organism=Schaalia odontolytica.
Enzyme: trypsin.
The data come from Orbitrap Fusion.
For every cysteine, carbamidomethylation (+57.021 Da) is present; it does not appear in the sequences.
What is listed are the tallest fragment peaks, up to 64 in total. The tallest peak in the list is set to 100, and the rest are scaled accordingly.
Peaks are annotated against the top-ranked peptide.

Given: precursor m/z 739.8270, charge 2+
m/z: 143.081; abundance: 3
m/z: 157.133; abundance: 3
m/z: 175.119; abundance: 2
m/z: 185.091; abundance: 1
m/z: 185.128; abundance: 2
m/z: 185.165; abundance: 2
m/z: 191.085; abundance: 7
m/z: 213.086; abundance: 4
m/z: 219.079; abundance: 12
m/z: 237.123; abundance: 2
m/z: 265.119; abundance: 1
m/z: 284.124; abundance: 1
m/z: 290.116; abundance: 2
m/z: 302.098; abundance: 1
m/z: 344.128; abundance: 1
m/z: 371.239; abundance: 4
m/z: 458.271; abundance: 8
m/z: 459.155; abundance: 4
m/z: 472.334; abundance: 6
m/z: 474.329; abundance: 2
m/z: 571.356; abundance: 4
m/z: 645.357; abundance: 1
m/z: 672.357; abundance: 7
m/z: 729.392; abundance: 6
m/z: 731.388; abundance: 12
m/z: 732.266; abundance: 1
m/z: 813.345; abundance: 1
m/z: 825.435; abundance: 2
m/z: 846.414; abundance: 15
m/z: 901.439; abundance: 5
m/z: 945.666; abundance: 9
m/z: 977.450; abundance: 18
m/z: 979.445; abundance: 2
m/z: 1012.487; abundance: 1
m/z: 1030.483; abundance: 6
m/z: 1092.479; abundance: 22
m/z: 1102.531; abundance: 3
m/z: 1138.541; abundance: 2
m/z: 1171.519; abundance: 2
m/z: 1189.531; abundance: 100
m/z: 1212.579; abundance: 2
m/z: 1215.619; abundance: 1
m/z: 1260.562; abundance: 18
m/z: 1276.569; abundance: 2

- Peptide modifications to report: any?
  No, none to report.

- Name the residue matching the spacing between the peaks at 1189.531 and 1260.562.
  The gap comes to 71.031. The residue that fits is alanine (A), residue mass 71.037.

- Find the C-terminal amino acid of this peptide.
  Residue: arginine (R).

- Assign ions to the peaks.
  175.119 y1+ +R, 371.239 y3+ +PV, 458.271 y4+ +S, 571.356 y5+ +I, 731.388 y6+ +C, 846.414 y7+ +D, 977.450 y8+ +M, 1092.479 y9+ +D, 1189.531 y10+ +P, 1260.562 y11+ +A, 219.079 b2+ +SM, 290.116 b3+ +A, 1171.519 y10-H2O+, 191.085 a2+, 185.091 SP internal, 213.086 PD internal, 284.124 APD internal, 344.128 PDM internal, 459.155 PDMD internal, 732.266 PDMDCI internal

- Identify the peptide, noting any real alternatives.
  1) SMAPDMDCISPVR - 0.99

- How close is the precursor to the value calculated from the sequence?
  The calculated m/z is 739.8255, so the error is +2.1 ppm.